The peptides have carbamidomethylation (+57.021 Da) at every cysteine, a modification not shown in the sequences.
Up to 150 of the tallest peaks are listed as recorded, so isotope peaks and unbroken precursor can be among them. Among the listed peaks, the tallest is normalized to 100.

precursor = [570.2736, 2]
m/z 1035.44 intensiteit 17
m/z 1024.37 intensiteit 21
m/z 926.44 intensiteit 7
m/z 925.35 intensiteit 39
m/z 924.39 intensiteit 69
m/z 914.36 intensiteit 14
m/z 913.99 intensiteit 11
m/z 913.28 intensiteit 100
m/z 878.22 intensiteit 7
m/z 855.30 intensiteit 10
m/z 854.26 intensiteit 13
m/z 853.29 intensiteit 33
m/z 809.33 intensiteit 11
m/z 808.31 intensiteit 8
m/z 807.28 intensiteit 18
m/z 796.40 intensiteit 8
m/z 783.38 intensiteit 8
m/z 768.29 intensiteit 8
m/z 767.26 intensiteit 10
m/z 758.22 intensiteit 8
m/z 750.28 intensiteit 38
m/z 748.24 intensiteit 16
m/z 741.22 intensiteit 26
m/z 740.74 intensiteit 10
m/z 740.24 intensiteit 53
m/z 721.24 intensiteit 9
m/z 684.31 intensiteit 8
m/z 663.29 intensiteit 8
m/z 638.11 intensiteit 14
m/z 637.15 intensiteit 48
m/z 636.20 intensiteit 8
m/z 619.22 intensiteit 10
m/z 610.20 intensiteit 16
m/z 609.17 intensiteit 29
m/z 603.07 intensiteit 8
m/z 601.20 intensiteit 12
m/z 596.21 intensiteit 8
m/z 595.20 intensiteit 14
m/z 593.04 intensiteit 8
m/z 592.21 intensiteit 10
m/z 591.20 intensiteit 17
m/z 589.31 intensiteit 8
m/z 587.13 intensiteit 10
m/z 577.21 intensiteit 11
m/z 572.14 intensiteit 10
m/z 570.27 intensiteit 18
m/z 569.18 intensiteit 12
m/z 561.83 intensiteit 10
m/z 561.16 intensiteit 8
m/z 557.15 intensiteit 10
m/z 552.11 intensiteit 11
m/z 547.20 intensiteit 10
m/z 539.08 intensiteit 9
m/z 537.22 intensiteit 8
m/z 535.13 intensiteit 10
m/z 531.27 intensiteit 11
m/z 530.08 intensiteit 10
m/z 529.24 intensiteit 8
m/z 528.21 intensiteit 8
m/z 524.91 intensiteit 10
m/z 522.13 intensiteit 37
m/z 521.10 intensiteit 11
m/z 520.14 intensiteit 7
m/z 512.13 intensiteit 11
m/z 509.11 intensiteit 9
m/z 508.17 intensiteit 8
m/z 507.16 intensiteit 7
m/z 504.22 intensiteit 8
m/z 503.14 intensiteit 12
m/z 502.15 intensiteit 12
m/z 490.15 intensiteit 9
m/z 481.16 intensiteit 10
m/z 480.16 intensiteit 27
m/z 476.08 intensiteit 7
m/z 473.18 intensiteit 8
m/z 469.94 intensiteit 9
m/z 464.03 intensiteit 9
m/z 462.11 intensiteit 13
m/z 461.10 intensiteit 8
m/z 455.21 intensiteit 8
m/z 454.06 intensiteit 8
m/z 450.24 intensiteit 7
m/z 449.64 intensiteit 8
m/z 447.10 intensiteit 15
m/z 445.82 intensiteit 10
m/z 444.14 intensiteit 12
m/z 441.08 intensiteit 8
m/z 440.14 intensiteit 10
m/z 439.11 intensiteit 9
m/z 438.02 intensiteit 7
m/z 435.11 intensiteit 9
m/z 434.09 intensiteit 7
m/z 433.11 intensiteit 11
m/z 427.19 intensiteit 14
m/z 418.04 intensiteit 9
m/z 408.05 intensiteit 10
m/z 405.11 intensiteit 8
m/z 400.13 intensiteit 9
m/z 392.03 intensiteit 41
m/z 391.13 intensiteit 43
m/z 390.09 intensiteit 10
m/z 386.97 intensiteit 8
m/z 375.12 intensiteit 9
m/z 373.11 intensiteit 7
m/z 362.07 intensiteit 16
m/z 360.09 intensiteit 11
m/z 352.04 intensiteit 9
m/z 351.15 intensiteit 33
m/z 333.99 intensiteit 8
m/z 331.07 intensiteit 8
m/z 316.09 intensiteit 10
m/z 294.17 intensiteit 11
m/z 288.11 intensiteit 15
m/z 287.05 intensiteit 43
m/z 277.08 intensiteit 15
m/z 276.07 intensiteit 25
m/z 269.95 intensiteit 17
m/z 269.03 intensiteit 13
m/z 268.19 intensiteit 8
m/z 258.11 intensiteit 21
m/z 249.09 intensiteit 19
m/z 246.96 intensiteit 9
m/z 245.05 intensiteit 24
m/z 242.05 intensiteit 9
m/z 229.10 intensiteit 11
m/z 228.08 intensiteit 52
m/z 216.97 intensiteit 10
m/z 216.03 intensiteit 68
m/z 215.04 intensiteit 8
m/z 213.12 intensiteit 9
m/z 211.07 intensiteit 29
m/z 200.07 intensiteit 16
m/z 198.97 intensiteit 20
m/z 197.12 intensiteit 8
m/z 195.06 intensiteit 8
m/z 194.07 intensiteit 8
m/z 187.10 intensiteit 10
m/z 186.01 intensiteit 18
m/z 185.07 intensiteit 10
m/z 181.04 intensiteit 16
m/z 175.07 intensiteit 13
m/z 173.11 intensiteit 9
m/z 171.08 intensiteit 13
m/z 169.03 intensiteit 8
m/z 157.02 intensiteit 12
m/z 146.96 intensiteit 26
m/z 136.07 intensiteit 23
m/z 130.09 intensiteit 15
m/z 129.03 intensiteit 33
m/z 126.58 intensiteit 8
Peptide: SQAIMEEGFK, 99%
Mods: none
Molecular formula: C49H78N12O17S
Mass error: -0.2 ppm
Bonds covered: 8 of 9
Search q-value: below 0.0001
Order not shown by the fragments: S1-Q2
Peak identities:
129.03: y1-H2O
146.96: y1
198.97: b2-NH3
216.03: b2
269.03: b3-H2O
269.95: b3-NH3
276.07: y2-H2O
287.05: b3
294.17: y2
351.15: y3
352.04: y3 13C
400.13: b4
462.11: y4-H2O
480.16: y4
481.16: y4 13C
531.27: b5
561.16: precursor-H2O++
609.17: y5
740.24: y6
853.29: y7
854.26: y7 13C
924.39: y8
925.35: y8 13C
1035.44: y9-NH3

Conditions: The specimen is from Trichodesmium erythraeum IMS101. The sample: strain: IMS101. Digestion was done with trypsin. Measured on Orbitrap Fusion. Fragments were measured at unit resolution, so match them within 0.5 m/z.